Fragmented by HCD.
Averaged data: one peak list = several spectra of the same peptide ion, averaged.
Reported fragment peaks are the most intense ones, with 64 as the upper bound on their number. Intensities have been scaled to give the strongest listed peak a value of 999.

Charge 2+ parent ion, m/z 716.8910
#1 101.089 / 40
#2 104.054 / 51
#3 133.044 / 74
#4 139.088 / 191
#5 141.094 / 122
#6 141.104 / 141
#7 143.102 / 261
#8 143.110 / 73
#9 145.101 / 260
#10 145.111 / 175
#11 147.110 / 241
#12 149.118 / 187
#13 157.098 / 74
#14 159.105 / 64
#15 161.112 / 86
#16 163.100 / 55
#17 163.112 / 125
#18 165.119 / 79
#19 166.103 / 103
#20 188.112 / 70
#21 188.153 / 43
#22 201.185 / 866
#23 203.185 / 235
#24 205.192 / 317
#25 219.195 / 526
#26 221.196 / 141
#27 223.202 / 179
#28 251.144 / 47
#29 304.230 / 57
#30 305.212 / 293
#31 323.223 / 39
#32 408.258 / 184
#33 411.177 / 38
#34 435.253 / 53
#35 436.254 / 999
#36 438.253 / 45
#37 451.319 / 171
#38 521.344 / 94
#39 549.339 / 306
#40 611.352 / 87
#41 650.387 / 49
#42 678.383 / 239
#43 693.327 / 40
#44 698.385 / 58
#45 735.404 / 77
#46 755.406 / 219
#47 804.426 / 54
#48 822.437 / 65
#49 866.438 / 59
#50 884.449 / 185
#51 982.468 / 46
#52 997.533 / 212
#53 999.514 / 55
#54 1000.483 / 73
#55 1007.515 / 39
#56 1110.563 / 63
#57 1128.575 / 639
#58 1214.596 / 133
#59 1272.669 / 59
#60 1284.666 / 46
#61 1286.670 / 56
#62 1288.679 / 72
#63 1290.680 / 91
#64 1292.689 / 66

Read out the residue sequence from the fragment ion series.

The uncharged mass of the precursor at m/z 716.8910 (2+) is 1431.767 Da.

Reading from the C-terminal end, the y series starts at water plus a proton (19.018):
y1 451.319: +432.301 = K(+304.21)
y? 611.352: +160.033 = a gap that may be C + G (this step gives no order)
y? 698.385: +87.033 = S
y? 755.406: +57.021 = G
y? 884.449: +129.043 = E
y? 997.533: +113.084 = L/I
From the end of the y ladder to the whole peptide (MH+): 435.24 = M with the terminal +304.21

b ladder from the N-terminus, baseline proton = 1.007:
b1 436.254: +435.247 = M with the terminal +304.21
b2 549.339: +113.085 = L/I
b3 678.383: +129.044 = E
b4 735.404: +57.021 = G
b5 822.437: +87.033 = S
b? 982.468: +160.031 = a gap that may be C + G (this step gives no order)
Mass difference, last b ion to MH+ minus H2O: 432.30 = K(+304.21)

That gives (+304.21)-MLEGS{160.031}K(+304.21); these steps do not settle the rest. L = Leu or Ile.

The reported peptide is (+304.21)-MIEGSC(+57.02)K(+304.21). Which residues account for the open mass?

C(+57.02) weighs 160.031, for the gap of 160.031.
Total: 1431.768 Da calculated, 1431.767 Da from the precursor.

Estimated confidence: 0.99
Peak identities: 451.319: y1, 611.352: y2, 698.385: y3, 755.406: y4, 884.449: y5, 997.533: y6, 436.254: b1, 549.339: b2, 678.383: b3, 735.404: b4, 822.437: b5, 982.468: b6, 866.438: y5-18, 804.426: b5-18, 408.258: a1, 521.344: a2, 650.387: a3, 104.054: imm(M), 133.044: imm(C(cam)), 305.212: cleaved tag